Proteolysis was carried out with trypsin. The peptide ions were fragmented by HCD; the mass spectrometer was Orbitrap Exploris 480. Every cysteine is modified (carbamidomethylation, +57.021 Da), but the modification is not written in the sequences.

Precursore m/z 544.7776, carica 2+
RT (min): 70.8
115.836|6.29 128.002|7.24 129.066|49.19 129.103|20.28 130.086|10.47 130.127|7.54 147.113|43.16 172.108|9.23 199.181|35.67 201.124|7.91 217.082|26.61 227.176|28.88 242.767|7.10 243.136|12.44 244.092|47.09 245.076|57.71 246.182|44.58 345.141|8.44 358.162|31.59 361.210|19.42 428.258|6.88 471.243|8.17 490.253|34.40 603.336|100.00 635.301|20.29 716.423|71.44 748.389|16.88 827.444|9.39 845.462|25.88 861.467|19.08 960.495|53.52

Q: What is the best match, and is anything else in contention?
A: GADELLEDVK (prob. 0.99)

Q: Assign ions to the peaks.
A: 129.07: b2, 129.10: y1-H2O, 130.09: y1-NH3, 147.11: y1, 199.18: int LL-CO, 217.08: int DE-CO, 227.18: int LL, 243.14: int EL, 244.09: b3, 245.08: int DE, 246.18: y2, 358.16: int DEL, 361.21: y3, 471.24: int DELL, 490.25: y4, 603.34: y5, 716.42: y6, 827.44: y7-H2O, 845.46: y7, 960.50: y8

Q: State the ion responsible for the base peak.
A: m/z 603.336 is assigned as y5, that is, the last 5 residues (LEDVK), charge 1+.

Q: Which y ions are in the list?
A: y1, y2, y3, y4, y5, y6, y7 and y8.

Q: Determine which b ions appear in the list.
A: b2 and b3.